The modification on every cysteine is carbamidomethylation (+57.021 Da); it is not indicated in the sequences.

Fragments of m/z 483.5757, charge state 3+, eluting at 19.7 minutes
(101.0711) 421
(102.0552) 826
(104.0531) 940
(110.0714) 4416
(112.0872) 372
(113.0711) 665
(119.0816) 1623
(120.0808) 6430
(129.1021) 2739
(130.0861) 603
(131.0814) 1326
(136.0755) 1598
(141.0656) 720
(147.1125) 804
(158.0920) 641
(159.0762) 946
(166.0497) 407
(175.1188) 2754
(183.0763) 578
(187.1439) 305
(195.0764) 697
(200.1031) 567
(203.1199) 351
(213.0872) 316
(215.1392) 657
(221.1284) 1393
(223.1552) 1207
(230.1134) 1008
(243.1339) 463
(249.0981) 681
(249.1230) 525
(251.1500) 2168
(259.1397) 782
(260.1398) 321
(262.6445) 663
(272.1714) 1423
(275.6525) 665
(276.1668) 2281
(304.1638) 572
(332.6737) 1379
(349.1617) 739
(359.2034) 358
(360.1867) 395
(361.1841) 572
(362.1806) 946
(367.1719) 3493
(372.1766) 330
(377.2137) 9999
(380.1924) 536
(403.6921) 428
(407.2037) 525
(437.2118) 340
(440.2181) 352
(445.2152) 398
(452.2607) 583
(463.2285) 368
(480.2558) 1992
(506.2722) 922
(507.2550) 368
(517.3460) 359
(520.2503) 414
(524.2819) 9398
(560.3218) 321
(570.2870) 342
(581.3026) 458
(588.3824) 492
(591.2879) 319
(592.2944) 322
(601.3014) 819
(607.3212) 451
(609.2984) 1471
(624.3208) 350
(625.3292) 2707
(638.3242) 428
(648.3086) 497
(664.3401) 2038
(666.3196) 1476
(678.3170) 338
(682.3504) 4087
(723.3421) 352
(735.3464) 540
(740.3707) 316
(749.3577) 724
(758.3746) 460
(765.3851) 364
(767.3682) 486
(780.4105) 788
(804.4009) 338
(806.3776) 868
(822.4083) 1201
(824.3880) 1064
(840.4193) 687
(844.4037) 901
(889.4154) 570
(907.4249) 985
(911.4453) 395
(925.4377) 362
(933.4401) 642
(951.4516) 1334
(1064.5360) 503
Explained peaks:
175.1188: y1 +R
276.1668: y2 +T
377.2137: y3 +T
524.2819: y4 +F
262.6445: y4++
625.3292: y5 +T
682.3504: y6 +G
840.4193: y8 +GT
407.2037: y11+++ +HLE
230.1134: b2 +TQ
367.1719: b3 +H
480.2558: b4 +L
609.2984: b5 +E
666.3196: b6 +G
767.3682: b7 +T
824.3880: b8 +G
925.4377: b9 +T
158.0920: y1-NH3
259.1397: y2-NH3
359.2034: y3-H2O
360.1867: y3-NH3
506.2722: y4-H2O
507.2550: y4-NH3
607.3212: y5-H2O
304.1638: y5-H2O++
664.3401: y6-H2O
332.6737: y6-H2O++
765.3851: y7-H2O
822.4083: y8-H2O
951.4516: y9-H2O
1064.5360: y10-H2O
601.3014: y11-H2O++
213.0872: b2-NH3
349.1617: b3-H2O
591.2879: b5-H2O
648.3086: b6-H2O
749.3577: b7-H2O
806.3776: b8-H2O
403.6921: b8-H2O++
907.4249: b9-H2O
452.2607: a4
581.3026: a5
638.3242: a6
131.0814: internal GT-CO
141.0656: internal GT-H2O
159.0762: internal GT
215.1392: internal LE-CO
221.1284: internal TF-CO
223.1552: internal HL-CO
243.1339: internal LE
249.1230: internal TF
251.1500: internal HL
362.1806: internal HLE-H2O
380.1924: internal HLE
437.2118: internal HLEG
101.0711: Q immonium
102.0552: E immonium
110.0714: H immonium
112.0872: R-NH3 immonium
120.0808: F immonium
Proposed sequence: TQHLEGTGTFTTR [0.99]
Monoisotopic mass: 1447.7056 Da; Precursor mass error: -0.2 ppm; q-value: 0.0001; Source protein: Protein TANC1 (TANC1, Q9C0D5); Location: 1579-1591; Observed mass: 1447.705 Da

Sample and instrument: The sample comes from Homo sapiens. Conditions of this sample: material: right atrium biopsy; clinical group: mitral valve regurgitation; fraction: 2. The sample was digested using trypsin. The instrument was Q Exactive, and the fragmentation method was HCD.